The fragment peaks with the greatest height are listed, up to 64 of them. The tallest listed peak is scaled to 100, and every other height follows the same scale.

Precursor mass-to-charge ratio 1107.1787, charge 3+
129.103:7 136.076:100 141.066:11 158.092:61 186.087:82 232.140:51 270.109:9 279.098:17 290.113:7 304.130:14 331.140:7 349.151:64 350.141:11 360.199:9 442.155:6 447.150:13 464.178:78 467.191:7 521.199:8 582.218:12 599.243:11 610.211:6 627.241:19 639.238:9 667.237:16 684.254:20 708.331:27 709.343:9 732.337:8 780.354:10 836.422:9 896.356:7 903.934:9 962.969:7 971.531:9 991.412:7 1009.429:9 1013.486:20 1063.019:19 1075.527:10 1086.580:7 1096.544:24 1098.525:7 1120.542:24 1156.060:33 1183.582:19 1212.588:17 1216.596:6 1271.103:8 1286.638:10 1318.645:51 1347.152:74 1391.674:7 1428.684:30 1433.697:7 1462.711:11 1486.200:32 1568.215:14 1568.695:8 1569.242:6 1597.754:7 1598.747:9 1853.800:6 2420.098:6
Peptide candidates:
- NAYDYGPDLADVTAEYVAAHSPYKPYTDGR (high, 99%)
Modified residues: none; Calculated monoisotopic mass: 3318.5106 Da; Precursor error: +1.1 ppm; Cleavages seen: 18 of 29; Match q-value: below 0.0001; Residues whose order the peaks leave open: N1-A2, P7-D8, A14-V17, A19-H20, P22-Y23, P25-D28, G29-R30
Annotation: 232.140 -> y2, 708.331 -> y6, 836.422 -> y7, 1096.544 -> y9, 1183.582 -> y10, 1391.674 -> y12, 1462.711 -> y13, 962.969 -> y17²⁺, 1013.486 -> y18²⁺, 1063.019 -> y19²⁺, 1120.542 -> y20²⁺, 1156.060 -> y21²⁺, 1212.588 -> y22²⁺, 1318.645 -> y24²⁺, 1347.152 -> y25²⁺, 1428.684 -> y26²⁺, 1486.200 -> y27²⁺, 186.087 -> b2, 349.151 -> b3, 464.178 -> b4, 627.241 -> b5, 684.254 -> b6, 896.356 -> b8, 1009.429 -> b9, 331.140 -> b3-H2O, 447.150 -> b4-NH3, 610.211 -> b5-NH3, 667.237 -> b6-NH3, 991.412 -> b9-H2O, 158.092 -> a2, 599.243 -> a5, 270.109 -> internal GPD, 279.098 -> internal YD, 136.076 -> immonium Y

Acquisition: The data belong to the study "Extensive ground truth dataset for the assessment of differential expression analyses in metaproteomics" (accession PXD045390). Enzyme: trypsin. Precursors were fragmented using HCD; instrument: Orbitrap Exploris 480.